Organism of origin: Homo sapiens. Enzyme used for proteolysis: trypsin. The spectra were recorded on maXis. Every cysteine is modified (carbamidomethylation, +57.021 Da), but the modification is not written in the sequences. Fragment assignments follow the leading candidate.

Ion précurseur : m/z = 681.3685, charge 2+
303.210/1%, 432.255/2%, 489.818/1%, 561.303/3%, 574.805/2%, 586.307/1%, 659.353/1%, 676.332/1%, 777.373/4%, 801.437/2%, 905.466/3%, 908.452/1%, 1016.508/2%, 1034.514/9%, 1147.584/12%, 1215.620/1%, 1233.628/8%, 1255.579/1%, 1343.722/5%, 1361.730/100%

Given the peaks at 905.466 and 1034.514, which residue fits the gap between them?
The peaks are 129.048 apart, matching glutamate (E) with residue mass 129.043.

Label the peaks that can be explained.
mz,ion
303.210,y2 +RK
432.255,y3 +E
561.303,y4 +E
676.332,y5 +N[Deamidated]
777.373,y6 +T
905.466,y7 +K
1034.514,y8 +E
1147.584,y9 +I
801.437,b7
1215.620,b10 +EER
1016.508,y8-H2O
1361.730,parent

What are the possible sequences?
TLIEKTN[Deamidated]EERK
Match confidence: 99%

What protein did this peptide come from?
Clusterin (CLU, P10909), residues 58 to 68.

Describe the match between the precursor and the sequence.
Since the calculated m/z is 681.3672, the error works out to +1.9 ppm.